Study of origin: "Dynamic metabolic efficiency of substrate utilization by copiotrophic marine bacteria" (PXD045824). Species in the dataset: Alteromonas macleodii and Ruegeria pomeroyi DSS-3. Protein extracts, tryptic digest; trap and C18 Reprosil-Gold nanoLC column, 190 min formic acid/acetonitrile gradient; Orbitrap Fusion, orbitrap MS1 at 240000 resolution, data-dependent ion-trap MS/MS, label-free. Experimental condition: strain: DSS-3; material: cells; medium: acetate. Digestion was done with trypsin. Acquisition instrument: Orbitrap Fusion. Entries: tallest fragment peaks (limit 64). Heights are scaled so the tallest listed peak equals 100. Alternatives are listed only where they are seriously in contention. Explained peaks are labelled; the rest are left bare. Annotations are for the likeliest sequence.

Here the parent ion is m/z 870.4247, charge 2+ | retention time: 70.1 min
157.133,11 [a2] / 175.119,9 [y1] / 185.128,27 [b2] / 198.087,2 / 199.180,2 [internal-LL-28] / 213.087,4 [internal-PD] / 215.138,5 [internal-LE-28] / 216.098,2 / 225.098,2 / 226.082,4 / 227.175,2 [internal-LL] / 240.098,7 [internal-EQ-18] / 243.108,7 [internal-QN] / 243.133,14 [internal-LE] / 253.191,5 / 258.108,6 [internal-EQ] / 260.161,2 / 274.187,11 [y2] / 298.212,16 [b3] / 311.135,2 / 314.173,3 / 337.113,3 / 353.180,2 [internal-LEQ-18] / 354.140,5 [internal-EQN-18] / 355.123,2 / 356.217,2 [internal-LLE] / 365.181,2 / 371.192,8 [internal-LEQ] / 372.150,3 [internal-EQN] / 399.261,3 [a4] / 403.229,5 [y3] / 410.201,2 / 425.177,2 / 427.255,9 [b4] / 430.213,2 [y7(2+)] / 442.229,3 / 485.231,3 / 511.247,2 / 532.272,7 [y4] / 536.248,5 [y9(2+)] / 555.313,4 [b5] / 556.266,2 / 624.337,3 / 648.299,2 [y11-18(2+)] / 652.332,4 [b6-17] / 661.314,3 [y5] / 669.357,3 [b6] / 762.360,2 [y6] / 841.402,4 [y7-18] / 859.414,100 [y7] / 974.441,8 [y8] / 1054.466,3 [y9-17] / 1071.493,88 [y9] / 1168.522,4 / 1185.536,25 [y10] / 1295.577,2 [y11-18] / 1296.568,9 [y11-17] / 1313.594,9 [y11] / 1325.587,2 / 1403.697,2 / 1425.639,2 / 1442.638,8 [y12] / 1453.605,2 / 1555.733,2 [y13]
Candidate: ALLEQNPDPTEEEVR
Conf.: 0.99
Mods: none; Formula: C73H118N20O29; Precursor mass error: -1.4 ppm; Bond coverage: 13 of 14; Protein: Xanthine dehydrogenase family protein, small subunit (SPOA0413, Q5LKG8); Position in protein: 114-128; Taxon: Ruegeria pomeroyi; Neutral mass: 1738.835 Da